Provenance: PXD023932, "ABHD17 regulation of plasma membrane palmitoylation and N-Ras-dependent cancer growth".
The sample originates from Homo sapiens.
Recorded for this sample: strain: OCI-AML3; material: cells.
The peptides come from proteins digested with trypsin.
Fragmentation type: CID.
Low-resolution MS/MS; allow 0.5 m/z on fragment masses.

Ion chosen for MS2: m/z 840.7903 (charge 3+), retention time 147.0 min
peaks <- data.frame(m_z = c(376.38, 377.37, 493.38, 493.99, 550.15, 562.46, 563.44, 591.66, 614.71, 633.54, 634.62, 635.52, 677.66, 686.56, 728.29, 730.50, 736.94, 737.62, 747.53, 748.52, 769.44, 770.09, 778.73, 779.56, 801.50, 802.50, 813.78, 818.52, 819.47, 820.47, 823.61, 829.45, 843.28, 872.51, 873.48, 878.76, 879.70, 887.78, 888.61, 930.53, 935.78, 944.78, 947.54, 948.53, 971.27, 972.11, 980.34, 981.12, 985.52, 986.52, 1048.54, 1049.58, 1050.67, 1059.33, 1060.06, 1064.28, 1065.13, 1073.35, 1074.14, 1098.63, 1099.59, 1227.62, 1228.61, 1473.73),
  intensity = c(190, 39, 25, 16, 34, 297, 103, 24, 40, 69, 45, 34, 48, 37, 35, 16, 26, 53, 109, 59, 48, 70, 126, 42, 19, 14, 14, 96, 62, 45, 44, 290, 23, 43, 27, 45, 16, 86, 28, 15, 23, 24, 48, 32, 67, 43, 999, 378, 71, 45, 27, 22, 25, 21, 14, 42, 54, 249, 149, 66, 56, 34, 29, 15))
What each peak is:
- y1, 376.38
- y1 iso1, 377.37
- y2, 562.46
- y2 iso1, 563.44
- y3, 633.54
- b11^2+, 736.94
- y4, 747.53
- y4 iso1, 748.52
- b12-H2O^2+, 778.73
- y5, 818.52
- y5 iso1, 819.47
- b5, 872.51
- b5 iso1, 873.48
- b14^2+, 887.78
- b15^2+, 944.78
- y6, 947.54
- y6 iso1, 948.53
- b16^2+, 980.34
- b6, 985.52
- b6 iso1, 986.52
- y7, 1048.54
- y7 iso1, 1049.58
- b17^2+, 1073.35
- b7, 1098.63
- b7 iso1, 1099.59
- b8, 1227.62
- b8 iso1, 1228.61
Putative IDs:
1) [+229.1629]-INTQWLLT[+27.9949]SGTTEANAWK[+229.1629], probability 65%
2) [+229.1629]-INTQWLLTS[+27.9949]GTTEANAWK[+229.1629], probability 10%
3) [+229.1629]-INTQWLLTSGT[+27.9949]TEANAWK[+229.1629], probability 10%
Too few site-determining ions to place the modification firmly.
From protein: Streptavidin (P22629)